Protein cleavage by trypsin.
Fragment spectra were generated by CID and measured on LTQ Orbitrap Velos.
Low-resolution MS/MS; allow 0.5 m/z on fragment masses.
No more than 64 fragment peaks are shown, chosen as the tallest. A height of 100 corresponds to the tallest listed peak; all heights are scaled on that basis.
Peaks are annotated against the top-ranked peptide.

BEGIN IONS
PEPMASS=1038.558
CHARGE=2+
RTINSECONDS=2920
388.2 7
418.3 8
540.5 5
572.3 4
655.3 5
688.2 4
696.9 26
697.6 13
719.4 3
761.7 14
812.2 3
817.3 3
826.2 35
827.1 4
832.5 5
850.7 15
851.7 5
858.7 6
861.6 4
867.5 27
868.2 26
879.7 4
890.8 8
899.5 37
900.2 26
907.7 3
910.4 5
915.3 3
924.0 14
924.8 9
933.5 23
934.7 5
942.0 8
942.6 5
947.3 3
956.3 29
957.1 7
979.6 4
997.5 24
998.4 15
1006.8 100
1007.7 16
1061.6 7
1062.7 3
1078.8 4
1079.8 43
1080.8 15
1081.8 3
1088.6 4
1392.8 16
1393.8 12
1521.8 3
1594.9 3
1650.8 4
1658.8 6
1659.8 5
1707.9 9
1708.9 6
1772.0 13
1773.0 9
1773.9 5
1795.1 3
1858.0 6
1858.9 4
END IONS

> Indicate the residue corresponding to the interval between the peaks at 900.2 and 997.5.
Gap of 97.3 observed, consistent with residue mass 97.1 for proline (P).

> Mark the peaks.
b4 = 1079.8, b10^2 = 899.5, b9^2 = 826.2, b11^2 = 956.3, y7 = 900.2, b7^2 = 696.9, y8 = 997.5, b3-H2O = 933.5, b7 = 1392.8, b4+i = 1080.8, b2 = 850.7, y8+i = 998.4, b8^2 = 761.7, b7+i = 1393.8, b1 = 418.3, b4-H2O = 1061.6, y11 = 1658.8, y11+i = 1659.8, b2+i = 851.7, b2-H2O = 832.5, b9 = 1650.8, y8-H2O = 979.6, b8 = 1521.8

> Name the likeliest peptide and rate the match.
1. [+304.2054]-LK[+304.2054]TQPTDEEM[+15.9949]LF - high, 99%